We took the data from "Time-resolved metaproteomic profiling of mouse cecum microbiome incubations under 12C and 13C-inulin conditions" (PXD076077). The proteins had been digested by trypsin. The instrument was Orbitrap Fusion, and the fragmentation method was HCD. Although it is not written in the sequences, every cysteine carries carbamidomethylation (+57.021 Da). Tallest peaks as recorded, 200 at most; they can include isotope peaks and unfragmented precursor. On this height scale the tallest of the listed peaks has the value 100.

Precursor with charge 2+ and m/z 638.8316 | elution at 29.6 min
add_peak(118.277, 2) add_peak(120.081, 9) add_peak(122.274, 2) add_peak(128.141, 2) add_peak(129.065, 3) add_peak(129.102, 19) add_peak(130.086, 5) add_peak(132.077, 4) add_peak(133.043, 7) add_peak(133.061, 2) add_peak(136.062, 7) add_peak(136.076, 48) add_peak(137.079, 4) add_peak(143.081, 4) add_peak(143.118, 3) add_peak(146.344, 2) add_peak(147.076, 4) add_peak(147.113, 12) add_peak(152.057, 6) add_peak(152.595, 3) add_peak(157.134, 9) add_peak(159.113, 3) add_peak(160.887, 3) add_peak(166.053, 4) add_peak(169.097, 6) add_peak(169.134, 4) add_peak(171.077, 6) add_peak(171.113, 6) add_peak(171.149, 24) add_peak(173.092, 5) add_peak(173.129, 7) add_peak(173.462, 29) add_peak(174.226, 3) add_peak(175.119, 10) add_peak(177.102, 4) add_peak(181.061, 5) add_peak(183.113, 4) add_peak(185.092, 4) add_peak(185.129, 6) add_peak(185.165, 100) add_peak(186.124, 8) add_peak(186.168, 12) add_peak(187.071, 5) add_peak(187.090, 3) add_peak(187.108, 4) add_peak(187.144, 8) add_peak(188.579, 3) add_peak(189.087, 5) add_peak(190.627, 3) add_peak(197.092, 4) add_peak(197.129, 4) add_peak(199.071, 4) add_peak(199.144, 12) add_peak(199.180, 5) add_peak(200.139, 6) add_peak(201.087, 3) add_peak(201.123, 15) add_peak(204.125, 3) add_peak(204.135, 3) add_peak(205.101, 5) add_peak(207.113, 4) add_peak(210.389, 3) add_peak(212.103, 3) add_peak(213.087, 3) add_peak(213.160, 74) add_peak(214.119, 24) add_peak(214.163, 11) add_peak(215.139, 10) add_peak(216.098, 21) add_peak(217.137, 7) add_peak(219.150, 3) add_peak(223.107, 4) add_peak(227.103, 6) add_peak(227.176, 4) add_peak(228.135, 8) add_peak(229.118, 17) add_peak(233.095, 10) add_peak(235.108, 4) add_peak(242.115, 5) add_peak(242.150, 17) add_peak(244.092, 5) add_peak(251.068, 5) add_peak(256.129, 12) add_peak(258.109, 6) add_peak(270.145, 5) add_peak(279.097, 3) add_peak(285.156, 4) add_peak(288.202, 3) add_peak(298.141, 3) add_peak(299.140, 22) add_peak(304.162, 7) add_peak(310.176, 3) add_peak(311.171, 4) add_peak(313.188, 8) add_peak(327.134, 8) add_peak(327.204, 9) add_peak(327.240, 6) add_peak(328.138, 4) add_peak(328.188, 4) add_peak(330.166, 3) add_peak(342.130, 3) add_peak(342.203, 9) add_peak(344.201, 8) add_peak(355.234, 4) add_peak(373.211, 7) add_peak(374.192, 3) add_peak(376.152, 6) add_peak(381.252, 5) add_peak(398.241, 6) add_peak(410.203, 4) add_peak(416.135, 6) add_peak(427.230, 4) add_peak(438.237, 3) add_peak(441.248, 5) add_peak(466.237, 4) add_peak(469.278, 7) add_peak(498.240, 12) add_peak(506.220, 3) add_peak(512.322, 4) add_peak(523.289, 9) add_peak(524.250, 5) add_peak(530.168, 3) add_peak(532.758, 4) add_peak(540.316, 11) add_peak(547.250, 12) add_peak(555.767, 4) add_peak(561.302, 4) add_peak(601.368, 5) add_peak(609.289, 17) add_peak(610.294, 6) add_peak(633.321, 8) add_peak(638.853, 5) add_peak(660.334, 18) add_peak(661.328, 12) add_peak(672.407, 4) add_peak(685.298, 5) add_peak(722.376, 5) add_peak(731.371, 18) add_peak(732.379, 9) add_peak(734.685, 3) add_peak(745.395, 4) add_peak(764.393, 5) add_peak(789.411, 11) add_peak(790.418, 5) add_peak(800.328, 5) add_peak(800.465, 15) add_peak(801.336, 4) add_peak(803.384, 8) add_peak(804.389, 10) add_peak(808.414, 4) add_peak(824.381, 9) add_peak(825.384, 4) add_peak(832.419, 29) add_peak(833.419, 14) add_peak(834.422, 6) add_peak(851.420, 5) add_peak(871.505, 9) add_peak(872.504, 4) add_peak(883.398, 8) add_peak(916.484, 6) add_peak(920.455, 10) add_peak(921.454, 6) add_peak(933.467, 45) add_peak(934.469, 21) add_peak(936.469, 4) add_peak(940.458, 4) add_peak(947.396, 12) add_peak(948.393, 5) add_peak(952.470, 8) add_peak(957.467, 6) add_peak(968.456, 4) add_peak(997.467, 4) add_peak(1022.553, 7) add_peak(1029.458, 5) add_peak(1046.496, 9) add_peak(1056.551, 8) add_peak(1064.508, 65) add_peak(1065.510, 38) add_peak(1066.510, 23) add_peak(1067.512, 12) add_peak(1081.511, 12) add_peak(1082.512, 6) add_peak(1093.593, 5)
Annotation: 175.119 (y1) | 304.162 (y2) | 547.250 (y4) | 660.334 (y5) | 731.371 (y6) | 832.419 (y7) | 933.467 (y8) | 1064.508 (y9) | 532.758 (y9 2+) | 213.160 (b2) | 344.201 (b3) | 1046.496 (y9-H2O) | 185.165 (a2) | 186.168 (a2 isotope) | 214.163 (b2 isotope) | 732.379 (y6 isotope) | 833.419 (y7 isotope) | 834.422 (y7 2nd isotope) | 934.469 (y8 isotope) | 1065.510 (y9 isotope) | 1066.510 (y9 2nd isotope) | 1067.512 (y9 3rd isotope)
Assignment: VIMTTALNEER - confident, 99%
Mods: none
Formula: C53H93N15O19S
Precursor mass error: -0.5 ppm
Backbone bonds with an ion: 8 of 10
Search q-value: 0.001
Order not shown by the fragments: V1-I2, N8-E9